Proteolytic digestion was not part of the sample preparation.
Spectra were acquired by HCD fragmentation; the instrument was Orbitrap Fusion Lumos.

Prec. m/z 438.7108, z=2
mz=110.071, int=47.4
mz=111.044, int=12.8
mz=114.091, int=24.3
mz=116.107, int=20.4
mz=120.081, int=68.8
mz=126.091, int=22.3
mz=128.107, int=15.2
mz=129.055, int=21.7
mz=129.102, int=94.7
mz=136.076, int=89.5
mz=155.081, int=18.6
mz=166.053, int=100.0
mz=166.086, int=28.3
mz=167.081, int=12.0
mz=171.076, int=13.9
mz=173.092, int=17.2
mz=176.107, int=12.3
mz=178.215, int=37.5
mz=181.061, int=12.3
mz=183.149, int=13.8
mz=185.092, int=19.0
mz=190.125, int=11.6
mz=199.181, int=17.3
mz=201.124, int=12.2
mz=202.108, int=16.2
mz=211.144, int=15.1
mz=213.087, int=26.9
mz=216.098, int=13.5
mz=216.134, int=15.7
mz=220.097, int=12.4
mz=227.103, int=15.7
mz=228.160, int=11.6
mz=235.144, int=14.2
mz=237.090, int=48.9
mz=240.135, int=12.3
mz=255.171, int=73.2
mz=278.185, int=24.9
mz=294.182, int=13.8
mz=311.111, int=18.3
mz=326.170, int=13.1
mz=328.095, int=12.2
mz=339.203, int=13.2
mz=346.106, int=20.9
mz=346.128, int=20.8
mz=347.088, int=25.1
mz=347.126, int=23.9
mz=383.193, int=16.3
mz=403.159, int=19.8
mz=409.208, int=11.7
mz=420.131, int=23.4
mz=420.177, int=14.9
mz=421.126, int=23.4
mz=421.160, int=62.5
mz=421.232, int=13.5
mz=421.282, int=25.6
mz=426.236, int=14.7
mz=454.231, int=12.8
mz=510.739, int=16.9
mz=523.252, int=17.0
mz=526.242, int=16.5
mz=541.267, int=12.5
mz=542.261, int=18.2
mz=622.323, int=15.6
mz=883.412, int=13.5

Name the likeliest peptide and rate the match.
1) DPLGASVAM[Oxidation] (99%)

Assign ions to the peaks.
166.05 y1+, 237.09 y2+, 213.09 b2+, 326.17 b3+, 383.19 b4+, 454.23 b5+, 541.27 b6+, 173.09 y2-CH4SO+, 523.25 b6-H2O+, 622.32 b7-H2O+, 185.09 a2+, 426.24 a5+

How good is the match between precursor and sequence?
By calculation the m/z is 438.7102, which means an error of +1.3 ppm.